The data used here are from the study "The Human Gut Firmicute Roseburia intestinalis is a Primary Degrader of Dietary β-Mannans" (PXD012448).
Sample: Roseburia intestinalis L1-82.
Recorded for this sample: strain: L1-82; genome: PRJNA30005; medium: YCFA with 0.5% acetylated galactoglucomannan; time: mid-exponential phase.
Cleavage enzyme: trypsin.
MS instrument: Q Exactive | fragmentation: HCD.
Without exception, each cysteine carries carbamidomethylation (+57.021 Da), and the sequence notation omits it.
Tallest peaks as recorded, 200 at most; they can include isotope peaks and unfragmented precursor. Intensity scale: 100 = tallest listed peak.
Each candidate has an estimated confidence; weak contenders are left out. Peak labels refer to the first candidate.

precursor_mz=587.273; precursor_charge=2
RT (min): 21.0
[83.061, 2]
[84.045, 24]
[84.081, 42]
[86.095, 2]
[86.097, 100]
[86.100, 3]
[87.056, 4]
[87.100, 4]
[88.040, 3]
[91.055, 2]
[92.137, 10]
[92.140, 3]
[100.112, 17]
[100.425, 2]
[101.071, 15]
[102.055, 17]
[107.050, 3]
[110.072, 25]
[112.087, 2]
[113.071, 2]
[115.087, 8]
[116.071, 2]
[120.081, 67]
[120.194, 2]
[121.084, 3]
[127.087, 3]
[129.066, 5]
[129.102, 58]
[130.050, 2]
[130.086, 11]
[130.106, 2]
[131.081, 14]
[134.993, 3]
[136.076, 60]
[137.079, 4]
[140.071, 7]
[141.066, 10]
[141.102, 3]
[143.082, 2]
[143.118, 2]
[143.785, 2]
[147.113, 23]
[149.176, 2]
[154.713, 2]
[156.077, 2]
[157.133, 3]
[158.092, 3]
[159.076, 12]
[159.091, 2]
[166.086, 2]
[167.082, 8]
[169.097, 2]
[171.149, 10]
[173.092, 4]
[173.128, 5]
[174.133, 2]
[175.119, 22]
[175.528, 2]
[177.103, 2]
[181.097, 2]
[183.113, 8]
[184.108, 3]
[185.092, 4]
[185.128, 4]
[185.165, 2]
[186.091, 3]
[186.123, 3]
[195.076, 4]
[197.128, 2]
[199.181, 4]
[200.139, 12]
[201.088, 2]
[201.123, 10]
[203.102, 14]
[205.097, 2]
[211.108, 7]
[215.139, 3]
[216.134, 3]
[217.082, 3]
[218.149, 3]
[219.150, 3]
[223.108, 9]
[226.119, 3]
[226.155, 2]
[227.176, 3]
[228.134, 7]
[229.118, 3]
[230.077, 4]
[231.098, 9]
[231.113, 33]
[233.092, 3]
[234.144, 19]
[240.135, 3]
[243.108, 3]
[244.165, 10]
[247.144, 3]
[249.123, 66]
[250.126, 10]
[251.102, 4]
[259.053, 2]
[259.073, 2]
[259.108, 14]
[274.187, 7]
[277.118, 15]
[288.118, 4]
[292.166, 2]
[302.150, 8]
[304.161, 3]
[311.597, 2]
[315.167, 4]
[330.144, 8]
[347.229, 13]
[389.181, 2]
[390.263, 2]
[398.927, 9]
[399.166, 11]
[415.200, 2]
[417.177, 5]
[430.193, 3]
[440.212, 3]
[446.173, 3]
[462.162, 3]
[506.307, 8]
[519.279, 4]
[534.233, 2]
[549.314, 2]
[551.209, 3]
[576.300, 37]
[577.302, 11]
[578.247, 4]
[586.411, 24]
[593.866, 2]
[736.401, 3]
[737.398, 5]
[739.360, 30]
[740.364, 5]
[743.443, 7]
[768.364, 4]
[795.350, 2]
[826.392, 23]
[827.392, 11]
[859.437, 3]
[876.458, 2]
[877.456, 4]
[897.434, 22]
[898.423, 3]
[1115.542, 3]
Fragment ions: y1 +K = 147.113, y2 +S = 234.144, y3 +L = 347.229, y5 +GD = 519.279, y6 +G = 576.300, y7 +Y = 739.360, y8 +S = 826.392, y9 +A = 897.434, b2 +EF = 277.118, y1-H2O = 129.102, y1-NH3 = 130.086, y2-H2O = 216.134, y9-H2O^2 = 440.212, b2-H2O = 259.108, b3-H2O = 330.144, b4-H2O = 417.177, a1 = 102.055, a2 = 249.123, int(AS-CO) = 131.081, int(AS-H2O) = 141.066, int(AS) = 159.076, int(LS-CO) = 173.128, int(LS-H2O) = 183.113, int(LS) = 201.123, int(SY-CO) = 223.108, int(DL) = 229.118, int(GGD) = 230.077, int(SY-H2O) = 233.092, int(SY) = 251.102, imm(E-H2O) = 84.045, imm(K-NH3) = 84.081, imm(L/I) = 86.097, imm(D) = 88.040, imm(F) = 120.081, imm(Y) = 136.076, imm(L/I) isotope = 87.100, imm(F) isotope = 121.084, y1-H2O isotope = 130.106, imm(Y) isotope = 137.079, a2 isotope = 250.126, y6 isotope = 577.302, y7 isotope = 740.364, y8 isotope = 827.392
Interpretation: EFASYGGDLSK
P(correct): 99%
Modifications: none; Matched intensity: 61%; Cleavages seen: 8 of 10; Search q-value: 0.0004; Protein match: Phosphopantetheine adenylyltransferase (coaD, C7G7Q6); Residues: 133-143; Protein's organism: Roseburia intestinalis; Measured neutral mass: 1172.531 Da; Order not fixed by the main ion series: E1-F2, G7-D8